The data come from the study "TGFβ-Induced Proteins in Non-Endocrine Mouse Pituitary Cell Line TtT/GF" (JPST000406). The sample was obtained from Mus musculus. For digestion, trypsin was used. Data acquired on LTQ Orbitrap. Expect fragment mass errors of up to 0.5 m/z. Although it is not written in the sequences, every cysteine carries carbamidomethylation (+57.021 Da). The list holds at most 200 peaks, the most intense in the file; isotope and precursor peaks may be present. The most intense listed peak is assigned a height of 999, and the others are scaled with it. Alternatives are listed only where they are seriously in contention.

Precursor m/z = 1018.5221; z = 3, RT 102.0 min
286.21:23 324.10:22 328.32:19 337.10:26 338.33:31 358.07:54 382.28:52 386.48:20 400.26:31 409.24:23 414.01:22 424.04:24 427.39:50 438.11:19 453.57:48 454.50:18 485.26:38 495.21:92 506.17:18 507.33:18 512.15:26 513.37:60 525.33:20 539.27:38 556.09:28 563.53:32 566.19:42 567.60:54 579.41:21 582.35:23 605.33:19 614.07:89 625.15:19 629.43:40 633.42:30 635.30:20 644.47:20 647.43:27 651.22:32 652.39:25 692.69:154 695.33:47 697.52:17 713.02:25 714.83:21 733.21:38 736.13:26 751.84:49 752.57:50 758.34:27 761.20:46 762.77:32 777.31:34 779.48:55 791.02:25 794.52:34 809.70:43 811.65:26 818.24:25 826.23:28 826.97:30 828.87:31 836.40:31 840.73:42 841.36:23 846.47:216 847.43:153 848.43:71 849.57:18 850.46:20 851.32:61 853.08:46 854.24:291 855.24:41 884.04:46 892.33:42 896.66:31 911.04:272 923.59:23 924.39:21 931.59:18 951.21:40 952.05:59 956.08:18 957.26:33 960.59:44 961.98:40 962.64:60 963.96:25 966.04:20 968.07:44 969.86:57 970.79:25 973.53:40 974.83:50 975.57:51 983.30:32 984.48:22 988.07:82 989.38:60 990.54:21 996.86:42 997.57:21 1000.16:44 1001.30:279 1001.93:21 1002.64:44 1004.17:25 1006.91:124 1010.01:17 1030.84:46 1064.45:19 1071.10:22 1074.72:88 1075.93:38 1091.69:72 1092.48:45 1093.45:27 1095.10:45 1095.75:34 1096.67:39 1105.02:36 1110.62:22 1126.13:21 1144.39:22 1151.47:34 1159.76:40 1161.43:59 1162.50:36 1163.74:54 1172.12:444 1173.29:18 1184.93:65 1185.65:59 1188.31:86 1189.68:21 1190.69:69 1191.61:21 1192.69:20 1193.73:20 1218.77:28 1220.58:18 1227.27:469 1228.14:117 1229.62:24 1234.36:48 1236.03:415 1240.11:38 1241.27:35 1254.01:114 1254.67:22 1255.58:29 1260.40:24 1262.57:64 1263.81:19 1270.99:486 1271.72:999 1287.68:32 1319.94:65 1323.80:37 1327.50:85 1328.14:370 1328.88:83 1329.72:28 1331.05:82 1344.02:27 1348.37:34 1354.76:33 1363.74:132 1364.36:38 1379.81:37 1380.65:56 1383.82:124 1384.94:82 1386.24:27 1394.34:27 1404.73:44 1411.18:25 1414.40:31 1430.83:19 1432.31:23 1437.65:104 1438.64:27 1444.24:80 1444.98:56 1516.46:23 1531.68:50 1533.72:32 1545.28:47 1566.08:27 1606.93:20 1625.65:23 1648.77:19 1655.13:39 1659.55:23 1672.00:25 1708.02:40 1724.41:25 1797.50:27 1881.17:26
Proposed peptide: LGGTALAQCFSQLGEHPPDLDLPENLVR(+6.02), firm
Modifications: a heavy SILAC label on R28
Theoretical neutral mass: 3052.5383 Da
Precursor error: +2.0 ppm
Explained intensity: 22%
Backbone bonds with an ion: 11 of 27
Species: Mus musculus
Residues the ladder does not order: L1-A5, Q8-L13, G14-E15, L20-D21, L22-N25, L26-V27
Assigned peaks: 400.26 = b5, 495.21 = b6-18, 513.37 = b6, 692.69 = y12^2, 846.47 = y7, 854.24 = y15^2, 1074.72 = y9, 1189.68 = y10, 1236.03 = y21^2, 1270.99 = y22^2, 1328.14 = y23^2, 1331.05 = b25^2, 1383.82 = y12, 1384.94 = y12 isotope, 1437.65 = b27^2, 1533.72 = b15